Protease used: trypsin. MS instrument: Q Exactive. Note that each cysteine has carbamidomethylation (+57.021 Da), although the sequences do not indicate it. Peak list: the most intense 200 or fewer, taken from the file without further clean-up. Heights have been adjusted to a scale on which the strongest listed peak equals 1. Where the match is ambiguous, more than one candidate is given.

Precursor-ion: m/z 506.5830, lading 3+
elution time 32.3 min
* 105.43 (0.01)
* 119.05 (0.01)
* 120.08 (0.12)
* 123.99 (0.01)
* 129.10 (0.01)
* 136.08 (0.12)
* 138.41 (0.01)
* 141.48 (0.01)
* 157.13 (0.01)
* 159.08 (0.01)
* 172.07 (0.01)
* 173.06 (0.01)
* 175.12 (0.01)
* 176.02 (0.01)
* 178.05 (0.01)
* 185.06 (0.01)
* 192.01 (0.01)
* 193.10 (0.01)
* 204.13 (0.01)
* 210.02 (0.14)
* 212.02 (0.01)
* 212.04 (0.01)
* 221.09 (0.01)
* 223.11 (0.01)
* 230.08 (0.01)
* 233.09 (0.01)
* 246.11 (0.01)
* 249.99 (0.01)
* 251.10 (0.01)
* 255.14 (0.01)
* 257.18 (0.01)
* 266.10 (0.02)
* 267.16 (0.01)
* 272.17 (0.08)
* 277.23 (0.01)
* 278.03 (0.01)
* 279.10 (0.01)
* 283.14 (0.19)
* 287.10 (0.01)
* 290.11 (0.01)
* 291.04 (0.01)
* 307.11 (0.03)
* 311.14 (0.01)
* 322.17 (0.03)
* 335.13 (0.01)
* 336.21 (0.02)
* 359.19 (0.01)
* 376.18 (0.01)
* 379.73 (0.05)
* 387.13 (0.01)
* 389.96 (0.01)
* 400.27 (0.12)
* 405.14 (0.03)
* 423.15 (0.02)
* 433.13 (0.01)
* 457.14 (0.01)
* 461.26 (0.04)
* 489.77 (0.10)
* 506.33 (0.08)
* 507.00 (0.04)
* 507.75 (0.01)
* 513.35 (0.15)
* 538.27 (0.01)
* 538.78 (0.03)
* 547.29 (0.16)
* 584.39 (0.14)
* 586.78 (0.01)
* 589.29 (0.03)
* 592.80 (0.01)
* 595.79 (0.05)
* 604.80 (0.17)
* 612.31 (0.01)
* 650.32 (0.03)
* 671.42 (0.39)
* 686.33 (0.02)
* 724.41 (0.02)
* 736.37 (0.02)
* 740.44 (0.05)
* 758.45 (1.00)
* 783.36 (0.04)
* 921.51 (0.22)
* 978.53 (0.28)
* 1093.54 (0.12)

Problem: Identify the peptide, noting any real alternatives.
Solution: FYDNGYSSAIKPR
Conf.: confident
Close rivals: none

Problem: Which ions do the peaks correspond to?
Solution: 120.08 (immonium F), 136.08 (immonium Y), 159.08 (SA internal), 172.07 (NG internal), 175.12 (y1), 193.10 (GY-CO internal), 221.09 (GY internal), 223.11 (YS-CO internal), 230.08 (DN internal), 233.09 (YS-H2O internal), 246.11 (SSA internal), 251.10 (YS internal), 255.14 (y2-NH3), 257.18 (y4++), 272.17 (y2), 279.10 (YD internal), 283.14 (a2), 287.10 (DNG internal), 311.14 (b2), 335.13 (NGY internal), 336.21 (y6++), 359.19 (SSAI internal), 379.73 (y7++), 400.27 (y3), 461.26 (y8++), 489.77 (y9++), 513.35 (y4), 584.39 (y5), 595.79 (y11-NH3++), 671.42 (y6), 740.44 (y7-H2O), 758.45 (y7), 921.51 (y8), 978.53 (y9)

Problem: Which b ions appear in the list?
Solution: b2.

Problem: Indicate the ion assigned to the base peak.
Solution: That's y7 at m/z 758.45, in other words the last 7 residues (SSAIKPR), charge 1+.

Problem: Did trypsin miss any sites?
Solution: It has none.